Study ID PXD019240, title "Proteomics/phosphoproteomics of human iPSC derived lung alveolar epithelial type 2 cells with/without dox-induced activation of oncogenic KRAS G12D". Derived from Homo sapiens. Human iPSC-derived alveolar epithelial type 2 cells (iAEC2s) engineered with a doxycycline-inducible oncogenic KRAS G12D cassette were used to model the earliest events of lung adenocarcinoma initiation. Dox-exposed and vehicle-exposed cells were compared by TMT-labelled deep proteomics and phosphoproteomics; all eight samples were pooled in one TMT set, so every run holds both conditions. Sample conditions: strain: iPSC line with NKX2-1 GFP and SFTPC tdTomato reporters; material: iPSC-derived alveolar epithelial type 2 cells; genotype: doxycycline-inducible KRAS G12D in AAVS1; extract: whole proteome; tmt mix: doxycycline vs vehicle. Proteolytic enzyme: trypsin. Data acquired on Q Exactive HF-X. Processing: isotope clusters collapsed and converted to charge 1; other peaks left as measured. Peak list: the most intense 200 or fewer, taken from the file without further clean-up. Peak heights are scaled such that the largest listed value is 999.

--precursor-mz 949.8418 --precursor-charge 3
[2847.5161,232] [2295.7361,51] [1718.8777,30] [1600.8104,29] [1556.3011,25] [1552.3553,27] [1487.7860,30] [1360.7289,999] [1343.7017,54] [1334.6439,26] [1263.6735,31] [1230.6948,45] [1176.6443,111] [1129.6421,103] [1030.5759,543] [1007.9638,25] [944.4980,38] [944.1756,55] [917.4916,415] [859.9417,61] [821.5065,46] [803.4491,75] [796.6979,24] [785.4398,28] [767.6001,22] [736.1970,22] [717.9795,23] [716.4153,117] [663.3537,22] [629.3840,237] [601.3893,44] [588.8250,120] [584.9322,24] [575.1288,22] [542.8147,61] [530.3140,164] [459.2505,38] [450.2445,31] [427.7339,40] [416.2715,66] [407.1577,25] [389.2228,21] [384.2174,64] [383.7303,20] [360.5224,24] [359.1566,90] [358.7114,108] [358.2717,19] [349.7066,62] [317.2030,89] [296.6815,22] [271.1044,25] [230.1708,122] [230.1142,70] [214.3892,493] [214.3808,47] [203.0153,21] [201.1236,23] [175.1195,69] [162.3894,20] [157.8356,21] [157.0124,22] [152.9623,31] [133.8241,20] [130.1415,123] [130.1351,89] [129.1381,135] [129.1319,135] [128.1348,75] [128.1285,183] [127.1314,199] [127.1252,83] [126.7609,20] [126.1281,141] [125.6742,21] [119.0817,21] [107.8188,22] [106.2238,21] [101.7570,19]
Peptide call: (tmt)-SVNVSSNLVTQEPSPEETSTK(tmt)R
Confidence: very strong, 99%
Chemical formula: C114[13C]8H205N31[15N]2O44 | Calculated monoisotopic mass: 2846.5027 Da | Share of listed intensity explained: 75% | From protein: Zinc finger protein 184 (ZNF184, Q99676) | Protein positions: 186-207
Fragment annotation: 1360.7289 [y(10)+], 1030.5759 [b(8)+], 917.4916 [b(7)+], 629.3840 [b(4)+], 2847.5161 [precursor+], 127.1314 [tag reporter], 128.1285 [tag reporter], 530.3140 [b(3)+], 126.1281 [tag reporter], 129.1319 [tag reporter], 129.1381 [tag reporter], 130.1415 [tag reporter], 230.1708 [intact tag], 588.8250 [y(8)++], 716.4153 [b(5)+], 1176.6443 [y(8)+], 1129.6421 [b(9)+], 359.1566 [int. TQE], 317.2030 [b(1)+], 130.1351 [tag reporter], 127.1252 [tag reporter], 128.1348 [tag reporter], 803.4491 [b(6)+], 230.1142 [int. TQ], 175.1195 [y(1)+], 416.2715 [b(2)+], 859.9417 [y(13)++], 944.1756 [precursor-NH3+++], 1343.7017 [y(10)-NH3+], 821.5065 [y(5)+], 1230.6948 [b(10)+], 601.3893 [a(4)+], 1263.6735 [y(9)+], 1718.8777 [y(13)+], 1487.7860 [b(12)+], 1600.8104 [y(12)-NH3+], 785.4398 [b(6)-H2O+], 201.1236 [int. VT]